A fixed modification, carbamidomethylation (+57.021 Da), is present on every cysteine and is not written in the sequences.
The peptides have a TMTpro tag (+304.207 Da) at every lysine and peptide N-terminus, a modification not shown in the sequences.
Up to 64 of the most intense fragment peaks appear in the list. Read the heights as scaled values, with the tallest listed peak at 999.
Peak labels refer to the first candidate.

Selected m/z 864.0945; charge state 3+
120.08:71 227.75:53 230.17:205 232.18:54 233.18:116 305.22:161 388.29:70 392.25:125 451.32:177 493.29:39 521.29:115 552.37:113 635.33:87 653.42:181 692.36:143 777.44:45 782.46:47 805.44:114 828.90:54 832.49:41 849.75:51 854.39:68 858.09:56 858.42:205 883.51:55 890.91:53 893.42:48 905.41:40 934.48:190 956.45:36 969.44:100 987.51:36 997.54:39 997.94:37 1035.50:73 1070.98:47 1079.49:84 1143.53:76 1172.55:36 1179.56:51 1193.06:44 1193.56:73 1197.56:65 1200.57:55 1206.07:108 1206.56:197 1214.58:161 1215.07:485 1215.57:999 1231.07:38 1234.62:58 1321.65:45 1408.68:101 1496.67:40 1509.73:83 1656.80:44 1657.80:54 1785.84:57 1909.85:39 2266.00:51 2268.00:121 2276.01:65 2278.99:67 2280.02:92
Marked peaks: none
First choice: none found
Observed mass: 2589.262 Da

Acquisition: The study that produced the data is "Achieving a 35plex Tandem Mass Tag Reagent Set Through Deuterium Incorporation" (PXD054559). Sample from Homo sapiens. Sample conditions: material: cells. Protease used: trypsin. Fragmentation | HCD.